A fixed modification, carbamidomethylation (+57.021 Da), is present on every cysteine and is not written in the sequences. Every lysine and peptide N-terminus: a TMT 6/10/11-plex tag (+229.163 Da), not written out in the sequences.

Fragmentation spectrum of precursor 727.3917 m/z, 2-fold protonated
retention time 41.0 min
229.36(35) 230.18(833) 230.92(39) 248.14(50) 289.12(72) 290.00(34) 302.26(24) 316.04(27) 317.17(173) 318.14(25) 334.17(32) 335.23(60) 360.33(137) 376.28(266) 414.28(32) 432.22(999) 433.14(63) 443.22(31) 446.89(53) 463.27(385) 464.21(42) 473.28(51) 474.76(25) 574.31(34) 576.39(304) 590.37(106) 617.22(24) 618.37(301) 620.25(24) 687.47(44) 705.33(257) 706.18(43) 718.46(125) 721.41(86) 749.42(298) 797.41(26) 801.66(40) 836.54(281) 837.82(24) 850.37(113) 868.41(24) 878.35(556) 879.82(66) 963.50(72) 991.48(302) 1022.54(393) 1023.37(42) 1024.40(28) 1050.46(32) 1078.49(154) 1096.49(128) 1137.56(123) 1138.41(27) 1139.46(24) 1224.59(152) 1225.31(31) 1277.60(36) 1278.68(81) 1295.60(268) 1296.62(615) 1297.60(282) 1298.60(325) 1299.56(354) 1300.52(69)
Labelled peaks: 289.12 is a1+ | 317.17 is b1+ | 376.28 is y1+ | 414.28 is b2-H2O+ | 432.22 is b2+ | 433.14 is b2+ iso1 | 463.27 is y2+ | 464.21 is y2+ iso1 | 576.39 is y3+ | 590.37 is a3+ | 618.37 is b3+ | 687.47 is y4-H2O+ | 705.33 is y4+ | 706.18 is y4+ iso1 | 718.46 is parent-H2O++ | 721.41 is a4+ | 749.42 is b4+ | 836.54 is y5+ | 850.37 is a5+ | 878.35 is b5+ | 963.50 is a6+ | 991.48 is b6+ | 1022.54 is y6+ | 1023.37 is y6+ iso1 | 1050.46 is a7+ | 1078.49 is b7+ | 1137.56 is y7+ | 1138.41 is y7+ iso1
Top hit: SDWMELSK
Est. probability: 0.99
PTMs: only the fixed ones | Chemical formula: C59[13C]8H106N12[15N]2O19S | Calculated monoisotopic mass: 1452.7688 Da | Bond coverage: 7 of 7 | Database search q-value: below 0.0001 | Source protein: Dihydropyrimidine dehydrogenase [NADP(+)] (Dpyd, Q8CHR6) | Location: 648-655 | Protein's organism: Mus musculus | Observed mass: 1452.769 Da

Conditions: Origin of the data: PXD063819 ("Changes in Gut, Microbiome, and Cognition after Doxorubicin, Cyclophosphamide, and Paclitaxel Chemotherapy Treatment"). Sample organism: Mus musculus. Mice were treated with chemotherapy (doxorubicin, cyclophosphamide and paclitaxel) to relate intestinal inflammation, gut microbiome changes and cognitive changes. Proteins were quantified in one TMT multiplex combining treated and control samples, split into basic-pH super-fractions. Protein reduced, alkylated, chloroform/methanol extracted, trypsin digested, TMT 10-plex labelled and pooled; high-pH reversed-phase fractionation into 18 super-fractions; nanoLC C18 on Orbitrap Eclipse with SPS-MS3 reporter quantification. Proteolysis: trypsin. Spectra were acquired on Orbitrap Eclipse. Fragment m/z values are accurate only to about 0.5.